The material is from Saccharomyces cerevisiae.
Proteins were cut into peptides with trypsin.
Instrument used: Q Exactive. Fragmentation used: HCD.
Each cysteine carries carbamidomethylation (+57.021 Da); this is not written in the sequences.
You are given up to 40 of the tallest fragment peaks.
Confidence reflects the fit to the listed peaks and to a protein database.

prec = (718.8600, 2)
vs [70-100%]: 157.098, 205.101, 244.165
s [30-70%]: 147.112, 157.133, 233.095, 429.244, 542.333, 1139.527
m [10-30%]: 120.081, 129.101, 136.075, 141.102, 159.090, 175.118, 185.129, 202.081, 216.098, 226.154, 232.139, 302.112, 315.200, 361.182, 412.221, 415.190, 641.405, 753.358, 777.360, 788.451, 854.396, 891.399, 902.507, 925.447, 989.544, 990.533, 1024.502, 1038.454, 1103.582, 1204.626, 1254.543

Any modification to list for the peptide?
No.

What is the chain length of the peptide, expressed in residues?
Its length is 13 residues.

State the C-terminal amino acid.
Lysine (K).

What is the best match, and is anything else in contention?
#1 TMTNSNFVLNAPK (99%)

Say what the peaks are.
| m/z | ion |
|---|---|
| 205.10 | a2 |
| 244.17 | y2 |
| 233.10 | b2 |
| 542.33 | y5 |
| 429.24 | y4 |
| 147.11 | y1 |
| 1204.63 | y11 |
| 216.10 | internal TN |
| 989.54 | y9 |
| 129.10 | y1-H2O |
| 902.51 | y8 |
| 120.08 | imm. F |
| 315.20 | y3 |
| 226.15 | y2-H2O |
| 1103.58 | y10 |
| 202.08 | internal NS |
| 412.22 | y4-NH3 |

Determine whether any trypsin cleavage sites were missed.
No, none.

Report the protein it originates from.
CCA tRNA nucleotidyltransferase, mitochondrial (CCA1, P21269), residues 17 to 29.

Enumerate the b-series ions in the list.
b2.

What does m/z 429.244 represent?
The peak at m/z 429.244 belongs to y4, i.e. the last 4 residues (NAPK), charge 1+.